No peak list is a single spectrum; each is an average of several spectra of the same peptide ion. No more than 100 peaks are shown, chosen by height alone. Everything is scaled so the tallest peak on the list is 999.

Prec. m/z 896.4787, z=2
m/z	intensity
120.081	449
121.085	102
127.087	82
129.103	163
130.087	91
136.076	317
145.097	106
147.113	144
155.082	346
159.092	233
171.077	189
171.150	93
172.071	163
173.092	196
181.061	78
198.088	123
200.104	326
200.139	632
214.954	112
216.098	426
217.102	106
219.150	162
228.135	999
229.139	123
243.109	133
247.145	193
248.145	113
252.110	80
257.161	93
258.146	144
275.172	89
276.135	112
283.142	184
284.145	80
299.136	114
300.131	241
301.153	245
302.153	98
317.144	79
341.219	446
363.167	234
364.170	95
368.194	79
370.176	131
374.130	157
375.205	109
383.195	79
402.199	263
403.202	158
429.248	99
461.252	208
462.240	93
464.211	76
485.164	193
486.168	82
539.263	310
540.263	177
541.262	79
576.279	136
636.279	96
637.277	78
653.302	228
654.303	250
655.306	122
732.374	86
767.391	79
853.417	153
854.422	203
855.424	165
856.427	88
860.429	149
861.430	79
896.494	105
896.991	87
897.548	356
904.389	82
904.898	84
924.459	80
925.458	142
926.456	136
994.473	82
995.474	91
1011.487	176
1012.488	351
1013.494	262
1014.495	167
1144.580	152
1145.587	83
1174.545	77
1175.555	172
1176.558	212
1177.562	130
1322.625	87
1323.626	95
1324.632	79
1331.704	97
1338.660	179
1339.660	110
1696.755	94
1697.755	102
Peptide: NIIIGHGNIGAGVDWQK, probability 99%
Formula: C80H126N24O23
Explained intensity: 28%
Bonds covered: 10 of 16
Residues whose order the peaks leave open: N1-I2, G5-H6, G7-I9, G10-A11, G12-V13
Peak labels: 129.103 -> y1-H2O, 130.087 -> y1-NH3, 147.113 -> y1, 159.092 -> immonium W, 200.139 -> a2, 228.135 -> b2, 229.139 -> b2+i, 252.110 -> int GHG, 257.161 -> y2-H2O, 258.146 -> y2-NH3, 275.172 -> y2, 341.219 -> b3, 461.252 -> y3, 576.279 -> y4, 732.374 -> y6, 860.429 -> y8, 861.430 -> y8+i, 896.494 -> parent(2+), 896.991 -> parent(2+)+i, 1144.580 -> y11, 1145.587 -> y11+i, 1331.704 -> b14, 1338.660 -> y13, 1339.660 -> y13+i

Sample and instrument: The sample material stems from Escherichia coli. The fragmentation method was HCD.